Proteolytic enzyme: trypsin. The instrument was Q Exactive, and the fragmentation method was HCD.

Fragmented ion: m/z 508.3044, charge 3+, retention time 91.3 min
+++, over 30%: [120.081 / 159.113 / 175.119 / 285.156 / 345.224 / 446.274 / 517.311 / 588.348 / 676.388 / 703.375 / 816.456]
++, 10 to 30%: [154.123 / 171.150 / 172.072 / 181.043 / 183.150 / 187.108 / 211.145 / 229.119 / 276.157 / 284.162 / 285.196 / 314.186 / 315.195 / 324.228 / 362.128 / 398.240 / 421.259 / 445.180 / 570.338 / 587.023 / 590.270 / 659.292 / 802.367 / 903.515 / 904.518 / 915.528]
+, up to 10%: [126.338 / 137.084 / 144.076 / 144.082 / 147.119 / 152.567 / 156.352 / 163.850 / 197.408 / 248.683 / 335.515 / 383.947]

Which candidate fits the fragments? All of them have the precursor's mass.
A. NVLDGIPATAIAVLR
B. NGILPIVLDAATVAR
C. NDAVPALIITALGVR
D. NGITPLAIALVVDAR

Answer: B

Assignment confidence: almost certain
Labelled peaks: 285.156 is b3; 588.348 is y6; 703.375 is y7; 517.311 is y5; 816.456 is y8; 446.274 is y4; 175.119 is y1; 345.224 is y3; 398.240 is b4; 172.072 is b2; 211.145 is int. LP; 229.119 is int. LD; 915.528 is y9; 183.150 is int. LP-CO; 570.338 is y6-H2O; 324.228 is int. ILP; 144.076 is a2